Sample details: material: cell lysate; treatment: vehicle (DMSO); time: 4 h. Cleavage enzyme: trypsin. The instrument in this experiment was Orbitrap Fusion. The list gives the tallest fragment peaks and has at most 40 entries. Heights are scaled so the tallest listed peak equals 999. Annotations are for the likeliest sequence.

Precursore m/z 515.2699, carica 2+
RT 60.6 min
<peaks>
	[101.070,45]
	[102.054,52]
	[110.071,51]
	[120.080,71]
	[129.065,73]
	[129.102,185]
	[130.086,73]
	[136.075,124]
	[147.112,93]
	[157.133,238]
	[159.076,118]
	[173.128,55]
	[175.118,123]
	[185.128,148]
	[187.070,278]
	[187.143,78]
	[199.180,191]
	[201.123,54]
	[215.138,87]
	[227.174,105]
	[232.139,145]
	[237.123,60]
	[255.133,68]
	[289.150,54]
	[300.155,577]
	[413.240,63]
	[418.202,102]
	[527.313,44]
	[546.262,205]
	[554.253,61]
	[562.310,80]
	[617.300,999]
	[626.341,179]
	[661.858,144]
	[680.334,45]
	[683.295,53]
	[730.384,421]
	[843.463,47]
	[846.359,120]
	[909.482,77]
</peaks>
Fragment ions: y1 +R (175.118) | y2 +G (232.139) | y4 +AD (418.202) | y5 +Q (546.262) | y6 +A (617.300) | y7 +I (730.384) | y8 +L (843.463) | b2 +DA (187.070) | b3 +L (300.155) | b4 +I (413.240) | a2 (159.076) | int AL-CO (157.133) | int AL (185.128) | int LI-CO (199.180) | int LI (227.174) | imm. Q (101.070)
Likeliest peptide: DALIAQADGR (confident)
PTMs: none; Chemical formula: C42H72N14O16; Calculated mass: 1028.5251 Da; Precursor mass error: +0.2 ppm; Precursor neutral mass: 1028.525 Da; Residues the ladder does not order: D1-A2, A7-D8